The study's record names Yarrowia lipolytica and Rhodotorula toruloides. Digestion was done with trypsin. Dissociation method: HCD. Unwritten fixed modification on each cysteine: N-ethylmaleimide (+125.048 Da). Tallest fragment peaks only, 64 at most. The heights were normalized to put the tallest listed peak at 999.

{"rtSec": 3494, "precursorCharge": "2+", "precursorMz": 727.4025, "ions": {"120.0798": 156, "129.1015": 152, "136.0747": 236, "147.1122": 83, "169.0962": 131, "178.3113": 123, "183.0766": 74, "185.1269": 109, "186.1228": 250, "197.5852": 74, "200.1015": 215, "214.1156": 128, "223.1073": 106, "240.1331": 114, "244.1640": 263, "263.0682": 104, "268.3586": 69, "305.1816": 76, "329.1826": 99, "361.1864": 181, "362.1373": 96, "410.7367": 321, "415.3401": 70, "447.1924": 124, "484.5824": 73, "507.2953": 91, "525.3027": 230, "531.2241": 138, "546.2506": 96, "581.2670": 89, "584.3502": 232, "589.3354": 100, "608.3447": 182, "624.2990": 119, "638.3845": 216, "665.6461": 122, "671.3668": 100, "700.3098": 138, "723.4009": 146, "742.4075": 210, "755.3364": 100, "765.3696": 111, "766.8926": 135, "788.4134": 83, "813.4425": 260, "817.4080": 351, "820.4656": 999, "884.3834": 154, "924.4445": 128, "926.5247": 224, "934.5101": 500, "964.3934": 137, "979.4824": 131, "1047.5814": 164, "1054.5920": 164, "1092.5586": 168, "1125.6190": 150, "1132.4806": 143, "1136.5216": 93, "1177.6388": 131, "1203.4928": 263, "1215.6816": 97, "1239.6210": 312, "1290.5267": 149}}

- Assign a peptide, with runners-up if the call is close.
  GSIAAQLAAEGQIPK (prob. 99%)

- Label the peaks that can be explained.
  129.1015 y1-H2O, 147.1122 y1, 240.1331 b3-H2O, 244.1640 y2, 329.1826 b4, 525.3027 y5-NH3, 671.3668 y6, 742.4075 y7, 813.4425 y8, 926.5247 y9, 1054.5920 y10, 1125.6190 y11
Apparently also in the isolation window: LAM(ox)DVTSDDPALNPPHTLGAK, charge 3, m/z 727.03; its peaks: 185.1269 b2, 820.4656 y8, 934.5101 y9, 964.3934 b9, 1132.4806 b11, 1215.6816 y12